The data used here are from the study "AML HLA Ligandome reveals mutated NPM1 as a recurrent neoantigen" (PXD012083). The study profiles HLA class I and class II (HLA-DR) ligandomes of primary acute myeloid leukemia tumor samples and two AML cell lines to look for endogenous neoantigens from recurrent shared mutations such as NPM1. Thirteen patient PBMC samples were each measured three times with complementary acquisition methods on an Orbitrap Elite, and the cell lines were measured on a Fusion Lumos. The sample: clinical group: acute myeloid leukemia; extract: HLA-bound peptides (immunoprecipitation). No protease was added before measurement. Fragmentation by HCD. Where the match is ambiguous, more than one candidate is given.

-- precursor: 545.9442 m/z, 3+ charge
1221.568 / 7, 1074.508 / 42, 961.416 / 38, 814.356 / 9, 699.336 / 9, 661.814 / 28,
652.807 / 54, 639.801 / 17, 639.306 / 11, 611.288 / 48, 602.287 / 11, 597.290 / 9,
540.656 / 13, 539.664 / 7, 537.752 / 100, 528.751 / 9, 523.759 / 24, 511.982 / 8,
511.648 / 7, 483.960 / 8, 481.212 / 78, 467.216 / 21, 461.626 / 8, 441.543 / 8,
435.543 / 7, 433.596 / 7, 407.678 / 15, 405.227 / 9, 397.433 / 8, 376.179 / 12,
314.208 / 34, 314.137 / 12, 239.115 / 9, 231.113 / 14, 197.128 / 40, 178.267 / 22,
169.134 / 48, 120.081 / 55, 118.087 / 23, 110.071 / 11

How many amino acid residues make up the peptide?
Number of residues: 14.

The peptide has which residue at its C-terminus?
It is valine (V).

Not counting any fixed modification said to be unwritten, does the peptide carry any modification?
Nope.

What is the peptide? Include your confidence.
HTHPPDEFLFTPVV (high)

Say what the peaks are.
110.071  Imm-H
118.087  y1
120.081  Imm-F
169.134  PV-28 internal
197.128  PV internal
239.115  b2
314.208  y3
376.179  b3
407.678  b7(2+)
481.212  b8(2+)
528.751  b9-18(2+)
537.752  b9(2+)
602.287  b10-18(2+)
611.288  b10(2+)
652.807  b11-18(2+)
661.814  b11(2+)
699.336  PPDEFL internal
814.356  b7
961.416  b8
1074.508  b9
1221.568  b10

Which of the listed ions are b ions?
b2, b3, b7, b8, b9, b10 and b11.

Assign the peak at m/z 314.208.
At m/z 314.208 the ion is y3, which denotes the last 3 residues (PVV), charge 1+.